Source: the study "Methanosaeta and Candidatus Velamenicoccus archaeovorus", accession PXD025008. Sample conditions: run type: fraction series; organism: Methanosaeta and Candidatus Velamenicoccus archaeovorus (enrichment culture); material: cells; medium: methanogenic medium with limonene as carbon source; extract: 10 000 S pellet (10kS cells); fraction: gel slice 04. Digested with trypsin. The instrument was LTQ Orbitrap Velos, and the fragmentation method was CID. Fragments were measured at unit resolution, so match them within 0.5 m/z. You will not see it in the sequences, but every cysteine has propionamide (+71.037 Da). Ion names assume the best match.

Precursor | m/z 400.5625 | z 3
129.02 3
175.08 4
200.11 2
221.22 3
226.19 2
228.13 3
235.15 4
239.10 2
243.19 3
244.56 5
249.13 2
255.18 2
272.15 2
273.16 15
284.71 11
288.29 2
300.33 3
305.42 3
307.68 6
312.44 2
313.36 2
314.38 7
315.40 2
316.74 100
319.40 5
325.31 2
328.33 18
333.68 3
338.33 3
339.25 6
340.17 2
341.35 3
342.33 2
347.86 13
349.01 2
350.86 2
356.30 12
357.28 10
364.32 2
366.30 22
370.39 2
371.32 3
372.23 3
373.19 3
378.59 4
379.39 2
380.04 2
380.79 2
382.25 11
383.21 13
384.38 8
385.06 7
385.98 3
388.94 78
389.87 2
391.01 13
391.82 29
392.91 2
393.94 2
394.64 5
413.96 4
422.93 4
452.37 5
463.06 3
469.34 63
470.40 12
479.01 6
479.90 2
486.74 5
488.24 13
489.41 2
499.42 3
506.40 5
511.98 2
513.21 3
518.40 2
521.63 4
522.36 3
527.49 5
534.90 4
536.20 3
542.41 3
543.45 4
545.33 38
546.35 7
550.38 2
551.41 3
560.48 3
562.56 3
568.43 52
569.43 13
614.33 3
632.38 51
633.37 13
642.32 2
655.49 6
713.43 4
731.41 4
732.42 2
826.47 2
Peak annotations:
| m/z | ion |
|---|---|
| 632.38 | y5 |
| 316.74 | y5++ |
| 731.41 | y6 |
| 366.30 | y6++ |
| 228.13 | b2 |
| 356.30 | b3 |
| 469.34 | b4 |
| 568.43 | b5 |
| 284.71 | b5++ |
| 328.33 | a3 |
| 470.40 | b4 isotope |
| 569.43 | b5 isotope |
| 633.37 | y5 isotope |
| 732.42 | y6 isotope |
What it could be:
1. LNQIVAEREK (prob. 99%)
Modifications: none
Theoretical neutral mass: 1198.6670 Da
Share of listed intensity explained: 44%
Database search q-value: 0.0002
Order not fixed by the main ion series: L1-N2, A6-K10